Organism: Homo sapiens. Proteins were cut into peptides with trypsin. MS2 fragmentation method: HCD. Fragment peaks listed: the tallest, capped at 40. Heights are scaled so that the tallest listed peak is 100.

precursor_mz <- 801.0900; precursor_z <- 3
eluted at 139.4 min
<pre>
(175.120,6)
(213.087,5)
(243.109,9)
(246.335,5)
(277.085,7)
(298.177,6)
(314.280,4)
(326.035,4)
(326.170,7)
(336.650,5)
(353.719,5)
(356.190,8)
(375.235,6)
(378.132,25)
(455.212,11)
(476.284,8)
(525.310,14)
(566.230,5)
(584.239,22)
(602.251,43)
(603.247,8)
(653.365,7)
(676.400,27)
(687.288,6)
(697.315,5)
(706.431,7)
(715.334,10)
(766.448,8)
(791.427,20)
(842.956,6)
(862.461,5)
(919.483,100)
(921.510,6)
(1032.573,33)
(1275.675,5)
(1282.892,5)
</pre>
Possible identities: {"Q(deam)LTEMLPSILNQLGADSLTSLR": "70%", "QLTEMLPSILN(deam)QLGADSLTSLR": "10%", "QLTEMLPSILNQ(deam)LGADSLTSLR": "5%"}
Taxon: Homo sapiens; Precursor neutral mass: 2400.248 Da
Peak assignments under the best match: 175.120 y1, 243.109 NQ internal, 298.177 LPS internal, 326.170 b3-H2O, 375.235 y3, 455.212 b4-H2O, 476.284 y4, 653.365 PSILNQ internal, 676.400 y6, 791.427 y7, 842.956 y16(2+), 862.461 y8, 919.483 y9, 1032.573 y10